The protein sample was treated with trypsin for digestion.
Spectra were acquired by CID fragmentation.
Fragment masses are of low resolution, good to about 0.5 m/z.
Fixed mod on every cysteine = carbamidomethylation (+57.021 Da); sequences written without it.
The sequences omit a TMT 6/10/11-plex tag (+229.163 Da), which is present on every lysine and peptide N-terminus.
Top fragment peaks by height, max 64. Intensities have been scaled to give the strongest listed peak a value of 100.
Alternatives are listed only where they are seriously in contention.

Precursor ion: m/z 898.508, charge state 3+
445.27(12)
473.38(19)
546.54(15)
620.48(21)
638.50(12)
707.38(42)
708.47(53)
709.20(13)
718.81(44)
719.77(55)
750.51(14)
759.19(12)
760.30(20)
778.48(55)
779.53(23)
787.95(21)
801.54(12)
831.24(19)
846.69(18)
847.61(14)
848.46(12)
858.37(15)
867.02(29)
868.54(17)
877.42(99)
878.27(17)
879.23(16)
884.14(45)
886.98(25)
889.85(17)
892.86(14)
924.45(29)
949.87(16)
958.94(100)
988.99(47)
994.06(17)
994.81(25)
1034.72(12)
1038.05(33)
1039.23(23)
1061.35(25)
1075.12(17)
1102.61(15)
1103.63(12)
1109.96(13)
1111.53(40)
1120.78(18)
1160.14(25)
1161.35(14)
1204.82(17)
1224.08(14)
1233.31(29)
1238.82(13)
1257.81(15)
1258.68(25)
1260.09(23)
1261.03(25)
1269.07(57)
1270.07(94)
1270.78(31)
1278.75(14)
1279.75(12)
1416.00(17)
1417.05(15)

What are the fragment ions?
y15++ at 958.94; b6 at 778.48; y9++ at 708.47; b16++ at 988.99; b5 at 707.38; y18++ at 1111.53; y17++ at 1038.05; b15++ at 924.45; b6 13C at 779.53; b4 at 620.48; y11++ at 787.95; b3 at 473.38; y12++ at 831.24; b10 at 1120.78; y9 at 1416.00; y7 at 1204.82; y16++ at 994.06; y9 13C at 1417.05; y3 at 546.54; b12 at 1278.75; p-H2O+++ at 892.86; b12 13C at 1279.75; y10++ at 759.19; a3 at 445.27

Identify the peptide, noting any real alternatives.
GSVFSAPSASGTPNKETAGLK
Confidence in the match: almost certain, 99%
Next best: none close

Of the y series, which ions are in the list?
y3, y7, y9, y10, y11, y12, y15, y16, y17 and y18.